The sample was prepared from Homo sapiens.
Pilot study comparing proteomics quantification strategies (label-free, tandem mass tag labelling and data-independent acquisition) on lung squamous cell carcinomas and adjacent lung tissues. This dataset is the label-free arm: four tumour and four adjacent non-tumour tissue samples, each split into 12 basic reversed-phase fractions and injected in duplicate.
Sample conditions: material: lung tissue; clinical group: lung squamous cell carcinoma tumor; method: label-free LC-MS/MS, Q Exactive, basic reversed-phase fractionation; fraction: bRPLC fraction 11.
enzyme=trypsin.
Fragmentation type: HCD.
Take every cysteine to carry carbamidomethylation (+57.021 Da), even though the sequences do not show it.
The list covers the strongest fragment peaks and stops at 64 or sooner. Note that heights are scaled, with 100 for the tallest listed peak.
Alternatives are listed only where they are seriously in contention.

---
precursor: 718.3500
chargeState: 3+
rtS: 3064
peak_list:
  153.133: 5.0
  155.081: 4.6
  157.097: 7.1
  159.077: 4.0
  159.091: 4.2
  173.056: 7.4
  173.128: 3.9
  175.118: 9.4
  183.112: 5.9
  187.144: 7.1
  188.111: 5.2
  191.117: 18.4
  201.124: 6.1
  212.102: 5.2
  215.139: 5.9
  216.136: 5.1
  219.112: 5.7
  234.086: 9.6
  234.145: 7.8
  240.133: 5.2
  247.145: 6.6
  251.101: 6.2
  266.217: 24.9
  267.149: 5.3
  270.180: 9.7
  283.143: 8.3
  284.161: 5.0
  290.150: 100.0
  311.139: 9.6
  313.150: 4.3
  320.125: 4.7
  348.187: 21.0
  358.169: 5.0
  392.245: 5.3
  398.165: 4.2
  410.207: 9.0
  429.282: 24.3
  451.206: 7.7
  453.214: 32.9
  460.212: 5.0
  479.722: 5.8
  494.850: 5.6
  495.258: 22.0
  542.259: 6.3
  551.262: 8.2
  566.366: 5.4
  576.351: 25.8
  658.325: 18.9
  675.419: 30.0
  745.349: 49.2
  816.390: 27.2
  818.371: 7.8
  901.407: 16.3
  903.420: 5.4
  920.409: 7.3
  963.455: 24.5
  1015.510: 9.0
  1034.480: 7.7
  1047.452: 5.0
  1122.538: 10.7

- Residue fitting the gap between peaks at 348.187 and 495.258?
  The spacing of 147.071 matches phenylalanine (F), whose residue mass is 147.068.

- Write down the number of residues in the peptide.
  Number of residues: 20.

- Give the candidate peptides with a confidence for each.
  (carb)-KGEQTSSGTLSAFASYFNSK
Certainty: 90%
Alternatives: n/a

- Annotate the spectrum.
  212.10 -> b2-NH3 | 216.14 -> y2-H2O | 234.15 -> y2 | 290.15 -> internal AFA | 348.19 -> y3 | 358.17 -> b3 | 451.21 -> b9-H2O++ | 460.21 -> b9++ | 495.26 -> y4 | 551.26 -> b11-H2O++ | 658.33 -> y5 | 745.35 -> y6 | 816.39 -> y7 | 818.37 -> b8 | 901.41 -> b9-H2O | 903.42 -> b17++ | 963.46 -> y8 | 1034.48 -> y9